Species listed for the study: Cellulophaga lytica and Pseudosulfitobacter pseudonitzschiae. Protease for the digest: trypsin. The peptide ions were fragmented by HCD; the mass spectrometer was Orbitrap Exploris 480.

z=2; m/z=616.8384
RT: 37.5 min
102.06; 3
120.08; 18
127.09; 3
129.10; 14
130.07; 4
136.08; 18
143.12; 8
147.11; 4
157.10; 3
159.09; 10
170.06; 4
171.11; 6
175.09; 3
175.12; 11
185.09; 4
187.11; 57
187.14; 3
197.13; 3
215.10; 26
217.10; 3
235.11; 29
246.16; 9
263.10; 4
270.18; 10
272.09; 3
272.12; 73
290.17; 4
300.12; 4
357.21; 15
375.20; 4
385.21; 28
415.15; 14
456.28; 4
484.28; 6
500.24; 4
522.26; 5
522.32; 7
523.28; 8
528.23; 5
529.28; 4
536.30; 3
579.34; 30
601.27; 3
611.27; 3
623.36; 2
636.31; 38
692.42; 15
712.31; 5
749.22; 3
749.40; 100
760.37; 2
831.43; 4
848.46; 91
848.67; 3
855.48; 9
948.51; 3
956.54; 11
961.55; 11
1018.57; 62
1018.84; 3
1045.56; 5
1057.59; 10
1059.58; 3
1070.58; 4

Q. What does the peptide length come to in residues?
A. Number of residues: 11.

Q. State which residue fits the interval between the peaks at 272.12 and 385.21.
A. gap=113.09; residue=leucine or isoleucine (L/I); residue mass=113.08

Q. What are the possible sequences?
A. DVGLVLNFEAR
Match probability: 0.99

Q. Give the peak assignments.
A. 102.06 [imm. E], 120.08 [imm. F], 129.10 [int VG-CO], 143.12 [int GL-CO], 157.10 [int VG], 171.11 [int GL], 175.12 [y1], 187.11 [a2], 215.10 [b2], 246.16 [y2], 270.18 [int VGL], 272.12 [b3], 357.21 [a4], 375.20 [y3], 385.21 [b4], 456.28 [a5], 484.28 [b5], 636.31 [y5], 749.40 [y6], 831.43 [y7-NH3], 848.46 [y7], 961.55 [y8], 1018.57 [y9]

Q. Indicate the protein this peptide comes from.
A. Vacuolar membrane protease (Celly_1523, F0R9L5, Cellulophaga lytica), residues 185 to 195.

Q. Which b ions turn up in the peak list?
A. b2, b3, b4 and b5.